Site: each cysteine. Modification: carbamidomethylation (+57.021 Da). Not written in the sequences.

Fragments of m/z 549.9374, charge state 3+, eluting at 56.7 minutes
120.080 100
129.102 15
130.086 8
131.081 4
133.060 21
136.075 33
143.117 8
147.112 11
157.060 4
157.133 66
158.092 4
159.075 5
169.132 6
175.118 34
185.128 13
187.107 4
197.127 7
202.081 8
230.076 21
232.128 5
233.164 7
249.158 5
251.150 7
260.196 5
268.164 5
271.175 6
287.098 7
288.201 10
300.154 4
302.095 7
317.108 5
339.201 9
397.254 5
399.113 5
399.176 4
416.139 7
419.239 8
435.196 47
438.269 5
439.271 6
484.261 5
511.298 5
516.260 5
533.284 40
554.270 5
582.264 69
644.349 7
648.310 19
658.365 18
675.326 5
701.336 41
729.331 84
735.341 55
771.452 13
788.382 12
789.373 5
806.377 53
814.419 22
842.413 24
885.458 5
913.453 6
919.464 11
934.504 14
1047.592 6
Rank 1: RYDFFLASDNMIR - 0.99
PTMs: none
Calculated mass: 1646.7875 Da
Mass error: +1.7 ppm
Explained intensity: 75%
Bonds covered: 10 of 12
Protein match: Ribosomal protein (PTTT1_LOCUS25626, A0A8J9X2Z5)
Location: 117-129
Identified fragments:
y1 175.118
y2 288.201
y3 419.239
y4 533.284
y5 648.310
y6 735.341
y7 806.377
y8 919.464
b3 435.196
b4 582.264
b5 729.331
b6 842.413
b7 913.453
y1-NH3 158.092
y2-NH3 271.175
y4-NH3 516.260
a4 554.270
a5 701.336
a6 814.419
a7 885.458
internal AS-CO 131.081
internal LA-CO 157.133
internal AS 159.075
internal LA 185.128
internal DN-CO 202.081
internal DN 230.076
internal SDN 317.108
imm F 120.080
imm Y 136.075

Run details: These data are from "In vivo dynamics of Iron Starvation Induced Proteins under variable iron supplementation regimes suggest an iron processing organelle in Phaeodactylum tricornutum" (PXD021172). Sample origin: Phaeodactylum tricornutum. The sample: material: cells. The protease here was trypsin. What were the spectra measured on? Q Exactive Plus.